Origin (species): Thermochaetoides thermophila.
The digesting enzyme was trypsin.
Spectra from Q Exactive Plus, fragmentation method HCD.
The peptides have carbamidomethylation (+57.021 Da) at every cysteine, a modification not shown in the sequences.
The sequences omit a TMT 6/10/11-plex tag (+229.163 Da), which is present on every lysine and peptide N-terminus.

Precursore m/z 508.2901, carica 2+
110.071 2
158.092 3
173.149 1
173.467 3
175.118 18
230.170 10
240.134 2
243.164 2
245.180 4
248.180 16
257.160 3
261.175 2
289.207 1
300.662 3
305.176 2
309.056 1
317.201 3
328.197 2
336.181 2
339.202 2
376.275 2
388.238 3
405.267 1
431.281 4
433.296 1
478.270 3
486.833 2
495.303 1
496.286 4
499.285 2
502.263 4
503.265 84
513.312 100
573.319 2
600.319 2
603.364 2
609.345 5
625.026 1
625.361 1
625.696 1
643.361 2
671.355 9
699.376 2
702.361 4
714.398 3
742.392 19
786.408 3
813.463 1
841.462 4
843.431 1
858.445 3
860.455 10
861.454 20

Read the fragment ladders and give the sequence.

The neutral mass of the precursor (m/z 508.2901, 2+) is 1014.566 Da.

Reading from the C-terminal end, the y series starts at water plus a proton (19.018):
y1 175.118: +156.100 = R
y ion 513.312: +338.194 = a stretch that the mass alone does not identify
y ion 699.376: +186.064 = perhaps W, or A + D, or E + G (order unknown)
Interval from the last y ion to the full peptide (MH+): 316.20 = S with the terminal +229.16

Reading the b ions from the N-terminus, with a proton (1.007) as the start:
b1 317.201: +316.194 = S with the terminal +229.16
b2 388.238: +71.037 = A
b3 503.265: +115.027 = D
b4 600.319: +97.054 = P
b5 671.355: +71.036 = A
b6 742.392: +71.037 = A
b7 841.462: +99.070 = V
Mass difference, last b ion to MH+ minus H2O: 156.10 = R

Peptide matched to the spectrum: SADPAAVR, computed mass 1014.566 Da.

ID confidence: 99%
Fragment annotation:
| m/z | ion |
|---|---|
| 513.312 | y5 |
| 503.265 | b3 |
| 742.392 | b6 |
| 175.118 | y1 |
| 230.170 | cleaved tag |
| 671.355 | b5 |
| 841.462 | b7 |
| 496.286 | y5-NH3 |
| 388.238 | b2 |
| 714.398 | a6 |
| 257.160 | y5²⁺ |
| 158.092 | y1-NH3 |
| 317.201 | b1 |
| 240.134 | int. PAA |
| 328.197 | y3-NH3 |
| 643.361 | a5 |
| 699.376 | y7 |
| 600.319 | b4 |
| 499.285 | p-H2O²⁺ |
| 339.202 | int. PAAV |
| 813.463 | a7 |
| 289.207 | a1 |